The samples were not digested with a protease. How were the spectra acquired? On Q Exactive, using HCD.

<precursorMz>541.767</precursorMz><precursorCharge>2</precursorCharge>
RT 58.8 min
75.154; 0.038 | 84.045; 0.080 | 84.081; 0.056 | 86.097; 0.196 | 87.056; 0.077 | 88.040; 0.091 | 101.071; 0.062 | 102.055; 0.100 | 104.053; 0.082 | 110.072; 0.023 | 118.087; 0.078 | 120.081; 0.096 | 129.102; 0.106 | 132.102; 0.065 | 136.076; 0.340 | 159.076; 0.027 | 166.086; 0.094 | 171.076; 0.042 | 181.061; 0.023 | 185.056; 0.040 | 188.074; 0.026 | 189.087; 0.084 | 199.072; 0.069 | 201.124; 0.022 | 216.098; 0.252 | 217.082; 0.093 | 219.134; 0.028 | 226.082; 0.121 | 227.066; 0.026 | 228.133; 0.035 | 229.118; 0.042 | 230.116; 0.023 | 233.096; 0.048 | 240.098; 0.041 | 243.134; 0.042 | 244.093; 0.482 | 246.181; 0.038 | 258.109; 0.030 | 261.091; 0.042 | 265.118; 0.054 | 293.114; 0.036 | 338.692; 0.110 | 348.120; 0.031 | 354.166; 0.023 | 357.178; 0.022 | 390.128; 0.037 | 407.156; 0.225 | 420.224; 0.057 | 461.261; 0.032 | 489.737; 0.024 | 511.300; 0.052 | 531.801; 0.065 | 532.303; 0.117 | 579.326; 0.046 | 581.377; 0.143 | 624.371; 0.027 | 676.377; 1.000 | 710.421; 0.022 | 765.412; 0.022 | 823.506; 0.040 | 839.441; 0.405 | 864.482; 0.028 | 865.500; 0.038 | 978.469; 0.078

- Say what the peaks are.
  166.086 y1 +F
579.326 y5
676.377 y6 +P
338.692 y6^2
839.441 y7 +Y
420.224 y7^2
244.093 b2 +NE
407.156 b3 +Y
226.082 b2-H2O
227.066 b2-NH3
390.128 b3-NH3
87.056 a1
216.098 a2
265.118 int(EY-CO)
293.114 int(EY)
511.300 int(PSRVA)
84.045 immonium E-H2O
102.055 immonium E
120.081 immonium F
136.076 immonium Y

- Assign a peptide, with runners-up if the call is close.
  NEYPSRVAF
Match probability: 0.99

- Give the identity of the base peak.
  For m/z 676.377, the assignment is y6: the last 6 residues (PSRVAF), charge 1+.

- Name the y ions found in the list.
  y1, y5, y6 and y7.